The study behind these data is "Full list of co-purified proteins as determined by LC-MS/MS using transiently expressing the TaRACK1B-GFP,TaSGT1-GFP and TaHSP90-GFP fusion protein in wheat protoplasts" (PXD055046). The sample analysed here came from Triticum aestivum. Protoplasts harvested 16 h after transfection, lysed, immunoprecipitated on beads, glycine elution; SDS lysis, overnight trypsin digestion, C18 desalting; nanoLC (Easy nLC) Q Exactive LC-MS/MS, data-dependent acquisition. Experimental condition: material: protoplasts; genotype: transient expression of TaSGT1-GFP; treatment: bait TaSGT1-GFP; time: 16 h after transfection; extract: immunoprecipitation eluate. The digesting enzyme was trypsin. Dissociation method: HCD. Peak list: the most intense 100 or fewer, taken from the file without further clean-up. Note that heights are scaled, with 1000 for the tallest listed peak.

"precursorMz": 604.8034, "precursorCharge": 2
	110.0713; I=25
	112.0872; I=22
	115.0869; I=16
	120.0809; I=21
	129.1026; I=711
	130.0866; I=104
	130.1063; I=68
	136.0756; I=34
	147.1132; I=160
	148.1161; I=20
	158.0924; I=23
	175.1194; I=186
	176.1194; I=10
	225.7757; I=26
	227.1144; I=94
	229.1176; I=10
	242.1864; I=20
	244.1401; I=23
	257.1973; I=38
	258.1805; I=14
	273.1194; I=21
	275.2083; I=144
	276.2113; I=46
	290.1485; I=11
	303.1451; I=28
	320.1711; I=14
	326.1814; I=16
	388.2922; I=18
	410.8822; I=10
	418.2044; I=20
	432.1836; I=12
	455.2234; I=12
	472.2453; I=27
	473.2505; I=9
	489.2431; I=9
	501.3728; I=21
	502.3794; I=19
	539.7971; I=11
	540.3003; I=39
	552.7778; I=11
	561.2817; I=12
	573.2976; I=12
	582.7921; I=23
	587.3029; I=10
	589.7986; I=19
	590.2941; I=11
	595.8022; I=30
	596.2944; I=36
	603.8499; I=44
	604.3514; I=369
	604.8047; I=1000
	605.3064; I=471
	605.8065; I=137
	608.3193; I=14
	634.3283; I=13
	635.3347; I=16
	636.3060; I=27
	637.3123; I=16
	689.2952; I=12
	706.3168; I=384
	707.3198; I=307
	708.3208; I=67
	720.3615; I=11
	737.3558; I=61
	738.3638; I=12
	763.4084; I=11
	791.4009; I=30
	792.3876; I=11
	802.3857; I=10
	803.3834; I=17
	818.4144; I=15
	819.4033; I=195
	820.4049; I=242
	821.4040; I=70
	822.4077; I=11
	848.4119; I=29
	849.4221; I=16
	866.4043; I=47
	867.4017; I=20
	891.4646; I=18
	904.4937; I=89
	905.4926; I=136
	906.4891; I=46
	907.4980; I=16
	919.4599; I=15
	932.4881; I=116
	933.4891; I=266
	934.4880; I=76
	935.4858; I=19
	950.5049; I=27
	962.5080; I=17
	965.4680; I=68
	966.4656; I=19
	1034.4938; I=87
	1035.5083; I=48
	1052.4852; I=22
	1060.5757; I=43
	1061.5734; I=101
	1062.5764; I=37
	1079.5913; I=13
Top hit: SRVETFAGADR
Confidence: confident
Modified residues: none | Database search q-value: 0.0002 | Observed mass: 1207.592 Da | Residues the ladder does not order: none
Fragment assignments:
m/z 604.8047: parent²⁺
m/z 605.3064: parent²⁺ iso1
m/z 175.1194: y1
m/z 605.8065: parent²⁺ iso2
m/z 227.1144: b2-NH3
m/z 1034.4938: b10
m/z 965.4680: y9
m/z 737.3558: y7
m/z 866.4043: y8
m/z 596.2944: parent-NH3²⁺
m/z 791.4009: b7
m/z 595.8022: parent-H2O²⁺
m/z 848.4119: b8
m/z 636.3060: y6
m/z 472.2453: b4
m/z 158.0924: y1-NH3
m/z 244.1401: b2
m/z 112.0872: imm R-NH3
m/z 120.0809: imm F
m/z 273.1194: y2-NH3
m/z 418.2044: y4
m/z 867.4017: y8 iso1
m/z 966.4656: y9 iso1
m/z 891.4646: a9
m/z 637.3123: y6 iso1
m/z 326.1814: b3-NH3
m/z 849.4221: b8 iso1
m/z 919.4599: b9
m/z 455.2234: b4-NH3
m/z 573.2976: b5
m/z 738.3638: y7 iso1
m/z 561.2817: y10²⁺
m/z 552.7778: y10-NH3²⁺
m/z 763.4084: a7
m/z 720.3615: b6
m/z 290.1485: y2
m/z 489.2431: y5
m/z 473.2505: b4 iso1